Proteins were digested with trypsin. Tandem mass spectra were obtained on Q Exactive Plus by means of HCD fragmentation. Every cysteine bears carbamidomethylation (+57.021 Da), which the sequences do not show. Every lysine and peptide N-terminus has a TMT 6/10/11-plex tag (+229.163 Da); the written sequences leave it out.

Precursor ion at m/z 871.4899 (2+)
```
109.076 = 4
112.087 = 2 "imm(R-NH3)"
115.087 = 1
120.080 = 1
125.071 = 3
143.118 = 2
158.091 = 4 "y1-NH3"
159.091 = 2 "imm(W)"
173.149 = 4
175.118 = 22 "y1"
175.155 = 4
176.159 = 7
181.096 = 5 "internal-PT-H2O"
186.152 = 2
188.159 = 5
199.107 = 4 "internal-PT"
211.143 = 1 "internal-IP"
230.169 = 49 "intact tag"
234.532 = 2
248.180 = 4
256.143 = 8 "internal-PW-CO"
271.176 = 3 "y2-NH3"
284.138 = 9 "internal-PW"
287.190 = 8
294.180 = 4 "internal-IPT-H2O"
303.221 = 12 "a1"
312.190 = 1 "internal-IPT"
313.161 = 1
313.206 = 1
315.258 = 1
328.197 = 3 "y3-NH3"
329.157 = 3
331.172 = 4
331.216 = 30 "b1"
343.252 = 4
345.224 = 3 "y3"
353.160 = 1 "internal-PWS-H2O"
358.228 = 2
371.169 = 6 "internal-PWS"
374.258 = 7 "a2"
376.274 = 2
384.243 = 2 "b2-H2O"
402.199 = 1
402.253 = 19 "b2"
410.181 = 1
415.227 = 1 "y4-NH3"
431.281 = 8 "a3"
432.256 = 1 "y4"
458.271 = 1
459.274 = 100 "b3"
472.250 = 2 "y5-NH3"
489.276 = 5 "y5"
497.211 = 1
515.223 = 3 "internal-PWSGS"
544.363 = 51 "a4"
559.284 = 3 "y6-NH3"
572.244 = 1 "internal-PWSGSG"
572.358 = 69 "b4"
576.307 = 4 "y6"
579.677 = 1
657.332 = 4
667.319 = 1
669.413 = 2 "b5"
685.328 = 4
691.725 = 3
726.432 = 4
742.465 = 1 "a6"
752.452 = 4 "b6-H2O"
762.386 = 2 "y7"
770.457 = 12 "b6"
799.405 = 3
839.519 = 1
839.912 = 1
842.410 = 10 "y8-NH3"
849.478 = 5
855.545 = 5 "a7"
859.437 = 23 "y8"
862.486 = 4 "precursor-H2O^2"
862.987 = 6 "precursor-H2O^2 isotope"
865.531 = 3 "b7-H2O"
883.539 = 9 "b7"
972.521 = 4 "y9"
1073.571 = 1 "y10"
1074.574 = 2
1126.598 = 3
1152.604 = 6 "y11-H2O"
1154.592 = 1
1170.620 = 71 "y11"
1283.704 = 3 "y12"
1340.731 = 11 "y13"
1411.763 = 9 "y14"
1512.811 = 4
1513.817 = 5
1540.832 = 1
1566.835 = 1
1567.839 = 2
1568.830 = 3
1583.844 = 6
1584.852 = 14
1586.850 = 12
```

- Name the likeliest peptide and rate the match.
  - TAGIPTLPWSGSGLR, 99%

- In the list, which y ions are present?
  y1, y3, y4, y5, y6, y7, y8, y9, y10, y11, y12, y13 and y14.

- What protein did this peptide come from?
  Acetyl-CoA carboxylase 1 (Acaca, Q5SWU9), residues 251 to 265.

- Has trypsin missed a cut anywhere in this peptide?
  No site was missed.